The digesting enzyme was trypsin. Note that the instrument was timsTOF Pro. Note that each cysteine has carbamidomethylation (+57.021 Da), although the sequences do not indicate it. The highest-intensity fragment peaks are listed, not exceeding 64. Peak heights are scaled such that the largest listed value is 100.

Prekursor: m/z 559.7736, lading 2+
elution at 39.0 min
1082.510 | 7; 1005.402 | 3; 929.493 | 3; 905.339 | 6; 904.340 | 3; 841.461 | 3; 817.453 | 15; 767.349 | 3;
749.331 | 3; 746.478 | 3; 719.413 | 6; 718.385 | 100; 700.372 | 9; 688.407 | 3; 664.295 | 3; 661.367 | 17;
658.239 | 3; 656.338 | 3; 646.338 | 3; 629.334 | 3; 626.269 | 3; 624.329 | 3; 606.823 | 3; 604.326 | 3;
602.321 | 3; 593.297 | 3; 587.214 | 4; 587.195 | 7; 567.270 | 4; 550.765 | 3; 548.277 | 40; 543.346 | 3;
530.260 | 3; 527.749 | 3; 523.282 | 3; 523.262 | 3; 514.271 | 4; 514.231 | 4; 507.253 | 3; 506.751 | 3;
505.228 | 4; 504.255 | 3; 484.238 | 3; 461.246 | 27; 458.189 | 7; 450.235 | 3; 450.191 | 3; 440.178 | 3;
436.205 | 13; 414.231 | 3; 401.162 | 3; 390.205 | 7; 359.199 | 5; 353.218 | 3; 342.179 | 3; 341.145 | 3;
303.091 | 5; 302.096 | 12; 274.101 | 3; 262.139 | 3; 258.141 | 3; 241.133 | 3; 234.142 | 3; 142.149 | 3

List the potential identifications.
DGEVGISATNR
Reliability: 0.99

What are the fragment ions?
ion	m/z
y3 +TNR	390.205
y4 +A	461.246
y5 +S	548.277
y6 +I	661.367
y7 +G	718.385
y8 +V	817.453
b3 +DGE	302.096
b4 +V	401.162
b5 +G	458.189
y5-H2O	530.260
y7-H2O	700.372
b5-H2O	440.178
a3	274.101
precursor-H2O++	550.765

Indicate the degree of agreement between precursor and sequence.
Error in ppm: -3.3 (calculated m/z 559.7755).

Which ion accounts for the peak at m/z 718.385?
m/z 718.385 is due to y7, that is, the last 7 residues (GISATNR), charge 1+.